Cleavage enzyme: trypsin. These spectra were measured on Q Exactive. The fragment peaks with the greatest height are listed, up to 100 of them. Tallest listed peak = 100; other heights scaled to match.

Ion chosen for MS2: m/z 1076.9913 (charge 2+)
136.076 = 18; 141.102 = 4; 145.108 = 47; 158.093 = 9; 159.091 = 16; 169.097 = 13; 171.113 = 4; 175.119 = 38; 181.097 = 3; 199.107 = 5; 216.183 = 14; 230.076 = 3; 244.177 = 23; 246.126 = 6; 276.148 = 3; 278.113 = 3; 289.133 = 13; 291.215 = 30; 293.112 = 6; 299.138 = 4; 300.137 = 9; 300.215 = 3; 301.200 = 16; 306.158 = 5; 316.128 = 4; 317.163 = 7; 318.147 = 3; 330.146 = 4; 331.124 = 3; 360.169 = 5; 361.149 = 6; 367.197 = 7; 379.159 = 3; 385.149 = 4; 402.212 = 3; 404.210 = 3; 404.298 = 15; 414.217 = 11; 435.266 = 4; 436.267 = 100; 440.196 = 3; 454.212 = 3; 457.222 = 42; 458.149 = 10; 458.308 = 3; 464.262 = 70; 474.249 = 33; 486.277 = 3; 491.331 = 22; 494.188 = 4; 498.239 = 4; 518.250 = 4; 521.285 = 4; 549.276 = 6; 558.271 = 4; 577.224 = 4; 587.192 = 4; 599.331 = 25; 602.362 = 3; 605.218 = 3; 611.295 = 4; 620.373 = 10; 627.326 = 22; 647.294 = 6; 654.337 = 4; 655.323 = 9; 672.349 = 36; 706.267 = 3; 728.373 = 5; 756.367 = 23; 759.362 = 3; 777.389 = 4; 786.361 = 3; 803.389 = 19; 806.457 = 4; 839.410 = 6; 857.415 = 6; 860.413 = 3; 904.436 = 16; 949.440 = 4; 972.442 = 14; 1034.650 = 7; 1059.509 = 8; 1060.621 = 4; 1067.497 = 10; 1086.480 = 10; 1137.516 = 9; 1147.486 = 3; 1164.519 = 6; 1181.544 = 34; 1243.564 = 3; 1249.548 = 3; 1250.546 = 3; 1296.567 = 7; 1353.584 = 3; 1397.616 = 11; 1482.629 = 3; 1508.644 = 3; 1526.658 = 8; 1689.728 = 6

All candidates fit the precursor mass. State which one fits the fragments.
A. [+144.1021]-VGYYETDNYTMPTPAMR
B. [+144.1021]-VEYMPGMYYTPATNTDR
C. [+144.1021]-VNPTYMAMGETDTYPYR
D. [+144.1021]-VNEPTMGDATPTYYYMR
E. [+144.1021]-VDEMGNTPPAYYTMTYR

Option A, [+144.1021]-VGYYETDNYTMPTPAMR. The number of matched b and y ions is 21 for A, 2 for B, 2 for C, 4 for D and 2 for E.

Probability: 99%
Explained peaks: 436.267: a3; 464.262: b3; 145.108: intact tag; 457.222: y4-NH3; 175.119: y1; 672.349: y6; 1181.544: y10; 474.249: y4; 599.331: a4; 756.367: b5; 244.177: b1; 627.326: b4; 803.389: y7; 136.076: imm. Y; 301.200: b2; 904.436: y8; 216.183: a1; 972.442: b7; 169.097: internal PA; 289.133: y2-NH3; 1397.616: y12; 1067.497: y9; 1086.480: b8; 655.323: y6-NH3; 158.093: y1-NH3; 300.137: internal PAM; 1526.658: y13; 1296.567: y11; 367.197: internal PTPA; 839.410: b6-H2O; 857.415: b6; 1164.519: y10-NH3; 361.149: internal NYT-H2O; 293.112: internal YE; 1689.728: y14; 199.107: internal PT; 306.158: y2; 728.373: a5; 360.169: y3-NH3; 654.337: y6-H2O; 558.271: y5-NH3; 141.102: internal PA-CO; 494.188: internal TDNY; 171.113: internal PT-CO; 330.146: internal TMP; 498.239: internal PTPAM; 278.113: internal NY; 331.124: internal TDN; 230.076: internal DN; 181.097: internal PT-H2O; 786.361: y7-NH3; 379.159: internal NYT; 1250.546: b9 M+1; 1508.644: y13-H2O; 1249.548: b9